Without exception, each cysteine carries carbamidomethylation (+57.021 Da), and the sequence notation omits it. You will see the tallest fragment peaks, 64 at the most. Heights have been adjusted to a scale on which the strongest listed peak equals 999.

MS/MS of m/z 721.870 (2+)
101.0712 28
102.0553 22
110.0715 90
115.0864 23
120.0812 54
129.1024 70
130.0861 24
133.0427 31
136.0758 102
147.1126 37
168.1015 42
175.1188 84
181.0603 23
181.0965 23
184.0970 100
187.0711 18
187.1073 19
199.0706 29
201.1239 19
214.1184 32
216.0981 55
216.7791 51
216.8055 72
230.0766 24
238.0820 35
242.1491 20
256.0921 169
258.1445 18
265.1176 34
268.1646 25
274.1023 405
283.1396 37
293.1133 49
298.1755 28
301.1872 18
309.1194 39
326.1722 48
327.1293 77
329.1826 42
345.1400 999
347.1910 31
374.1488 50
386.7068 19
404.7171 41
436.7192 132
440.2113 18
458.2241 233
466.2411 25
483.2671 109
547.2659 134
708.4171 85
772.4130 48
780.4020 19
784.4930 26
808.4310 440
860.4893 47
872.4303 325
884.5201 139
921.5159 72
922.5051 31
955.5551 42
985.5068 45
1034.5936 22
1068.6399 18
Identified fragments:
ion	m/z
b4	345.1400
y6-CH4SO	808.4310
b3	274.1023
y6	872.4303
b5	458.2241
b3-H2O	256.0921
y4	547.2659
y6^2	436.7192
y4-CH4SO	483.2671
y1	175.1188
b4-H2O	327.1293
y7-CH4SO	921.5159
internal SGA	216.0981
internal PK[Succinyl]	326.1722
y7	985.5068
internal SGAL	329.1826
y6-CH4SO^2	404.7171
b2-H2O	199.0706
internal PK[Succinyl]-CO	298.1755
imm(Q)	101.0712
a1	102.0553
y8-CH4SO	1034.5936
internal GAL	242.1491
b5-H2O	440.2113
Best candidate: [Acetyl]-SSGALLPK[Succinyl]PQM[Oxidation]R (99%)
Modified residues: acetylation on the N-terminus, succinylation on K8 and oxidation on M11 | Calculated mass: 1441.7235 Da | Backbone bonds with an ion: 6 of 11 | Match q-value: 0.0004 | From protein: Cytochrome c oxidase subunit 6C (Cox6c, Q9CPQ1) | Observed mass: 1441.725 Da

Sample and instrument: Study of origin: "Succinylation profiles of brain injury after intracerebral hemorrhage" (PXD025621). Sample organism: Mus musculus. Conditions of this sample: strain: C57BL/6; material: brain tissue; treatment: sham (saline injection); time: 3 days after surgery; extract: succinyllysine-enriched peptides. The protein sample was treated with trypsin for digestion. The peptide ions were fragmented by HCD; the mass spectrometer was Q Exactive HF.